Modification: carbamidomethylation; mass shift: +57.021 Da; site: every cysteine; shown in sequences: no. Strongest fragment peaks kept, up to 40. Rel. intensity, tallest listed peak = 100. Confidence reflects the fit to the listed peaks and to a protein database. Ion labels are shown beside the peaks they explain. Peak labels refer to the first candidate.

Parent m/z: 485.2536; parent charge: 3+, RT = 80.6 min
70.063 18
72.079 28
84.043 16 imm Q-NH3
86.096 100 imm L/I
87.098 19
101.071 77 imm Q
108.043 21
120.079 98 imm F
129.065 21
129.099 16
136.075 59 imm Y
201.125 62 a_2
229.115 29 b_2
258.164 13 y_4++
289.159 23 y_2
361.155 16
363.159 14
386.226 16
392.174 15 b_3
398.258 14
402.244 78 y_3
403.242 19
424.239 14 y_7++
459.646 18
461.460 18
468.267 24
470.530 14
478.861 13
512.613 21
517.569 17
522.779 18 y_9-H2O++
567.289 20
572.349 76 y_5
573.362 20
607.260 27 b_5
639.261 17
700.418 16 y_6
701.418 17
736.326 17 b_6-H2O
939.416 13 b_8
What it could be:
1. DLYQSFQGLLNR (0.99)
Calculated mass: 1452.7361 Da; Mass error: +2.0 ppm; Explained intensity: 65%; Bonds covered: 8 of 11; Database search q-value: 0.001; Protein: At4g15545-like C-terminal domain-containing protein (L484_016259, W9REQ7); Residues: 328-339; Observed mass: 1452.739 Da; Stretches of unproven order: D1-L2, Q4-S5, N11-R12

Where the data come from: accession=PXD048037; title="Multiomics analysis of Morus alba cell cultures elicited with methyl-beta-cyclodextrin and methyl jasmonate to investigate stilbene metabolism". Sample species: Morus alba. Sample details: material: suspension culture cells; extract: total protein, phenol extraction, tryptic digest. Digestion: trypsin. The instrument was 6550 iFunnel Q-TOF LC/MS, and the fragmentation method was CID.